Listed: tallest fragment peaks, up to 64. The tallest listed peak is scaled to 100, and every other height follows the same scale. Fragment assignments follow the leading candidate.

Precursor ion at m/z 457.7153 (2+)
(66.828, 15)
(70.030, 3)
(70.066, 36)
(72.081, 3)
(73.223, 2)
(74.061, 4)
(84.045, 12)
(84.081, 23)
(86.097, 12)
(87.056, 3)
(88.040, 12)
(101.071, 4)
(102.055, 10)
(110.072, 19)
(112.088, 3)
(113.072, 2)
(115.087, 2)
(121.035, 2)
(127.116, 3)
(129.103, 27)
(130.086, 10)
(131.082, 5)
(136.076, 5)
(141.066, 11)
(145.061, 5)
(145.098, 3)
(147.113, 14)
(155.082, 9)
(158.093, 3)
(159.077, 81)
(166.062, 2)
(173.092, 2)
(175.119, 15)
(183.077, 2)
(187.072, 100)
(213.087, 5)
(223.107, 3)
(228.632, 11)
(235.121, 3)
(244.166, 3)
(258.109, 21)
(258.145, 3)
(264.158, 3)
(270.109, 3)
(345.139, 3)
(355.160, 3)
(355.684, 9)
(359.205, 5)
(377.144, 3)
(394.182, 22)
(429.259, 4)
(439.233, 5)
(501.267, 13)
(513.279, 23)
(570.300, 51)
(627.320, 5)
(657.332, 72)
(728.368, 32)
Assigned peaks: 70.07 -> immonium P; 88.04 -> a1; 112.09 -> immonium R-17; 145.06 -> int(SG); 155.08 -> int(GP); 158.09 -> y1-17; 159.08 -> a2; 175.12 -> y1; 187.07 -> b2; 258.11 -> b3; 345.14 -> b4; 355.68 -> y8-18(2+); 359.21 -> y3; 439.23 -> y4-17; 513.28 -> y5; 570.30 -> y6; 657.33 -> y7; 728.37 -> y8
Peptide: DAASGGPPSR
Confidence in the match: good
Modified residues: none; Precursor error: -10.2 ppm; Matched intensity: 63%; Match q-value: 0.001; From protein: Phosphatidylinositol polyphosphate 5-phosphatase type IV (Inpp5e, Q9JII1); Protein positions: 179-188

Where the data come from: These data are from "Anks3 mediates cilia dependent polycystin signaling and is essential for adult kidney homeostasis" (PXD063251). Origin (species): Mus musculus. Experimental condition: strain: Pkd1 flox/flox; Pax8rtTA; TetOCre; material: primary kidney cell culture; extract: anti-Anks3 immunoprecipitate, 75 kDa gel band. Enzymatic digestion was performed using trypsin. The spectra were recorded on Q Exactive Plus.